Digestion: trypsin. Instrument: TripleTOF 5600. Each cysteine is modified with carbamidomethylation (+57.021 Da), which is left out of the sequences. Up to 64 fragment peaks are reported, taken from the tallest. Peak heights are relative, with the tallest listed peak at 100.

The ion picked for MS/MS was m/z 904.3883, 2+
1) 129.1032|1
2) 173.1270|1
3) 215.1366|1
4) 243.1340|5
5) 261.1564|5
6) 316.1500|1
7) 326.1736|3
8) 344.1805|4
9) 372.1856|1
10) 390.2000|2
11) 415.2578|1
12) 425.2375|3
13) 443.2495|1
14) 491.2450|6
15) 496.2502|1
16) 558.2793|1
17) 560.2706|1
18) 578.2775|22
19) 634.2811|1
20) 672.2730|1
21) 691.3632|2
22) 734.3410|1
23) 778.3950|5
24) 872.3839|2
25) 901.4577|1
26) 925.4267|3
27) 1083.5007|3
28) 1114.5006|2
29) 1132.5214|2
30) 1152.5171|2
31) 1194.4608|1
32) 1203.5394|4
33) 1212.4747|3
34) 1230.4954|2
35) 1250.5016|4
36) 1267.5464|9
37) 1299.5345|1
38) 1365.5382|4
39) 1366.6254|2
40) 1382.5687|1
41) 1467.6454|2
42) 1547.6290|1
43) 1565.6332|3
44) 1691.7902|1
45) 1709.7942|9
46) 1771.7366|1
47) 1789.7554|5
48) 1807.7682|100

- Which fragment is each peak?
  261.1564: y2 +NK | 390.2000: y3 +E | 491.2450: y4 +T | 578.2775: y5 +S | 691.3632: y6 +I | 778.3950: y7 +S | 925.4267: y8 +M(ox) | 1083.5007: y10 +GT | 1250.5016: y11 +S(ph) | 1365.5382: y12 +D | 1565.6332: y14 +TV | 243.1340: b2 +LE | 344.1805: b3 +T | 443.2495: b4 +V | 558.2793: b5 +D | 1230.4954: b11 | 1547.6290: b14 +STE | 129.1032: y1-H2O | 372.1856: y3-H2O | 560.2706: y5-H2O | 1152.5171: y11-H3PO4 | 1267.5464: y12-H3PO4 | 634.2811: y12-H3PO4++ | 1366.6254: y13-H3PO4 | 1467.6454: y14-H3PO4 | 734.3410: y14-H3PO4++ | 326.1736: b3-H2O | 425.2375: b4-H2O | 1132.5214: b11-H3PO4 | 1212.4747: b11-H2O | 1299.5345: b12-H2O | 215.1366: a2 | 415.2578: a4 | 872.3839: p-CH4SO++ | 1807.7682: p | 316.1500: int TVD

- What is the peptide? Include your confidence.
  LETVDS(ph)GTM(ox)SISTENK 98%

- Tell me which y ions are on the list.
  y2, y3, y4, y5, y6, y7, y8, y10, y11, y12 and y14.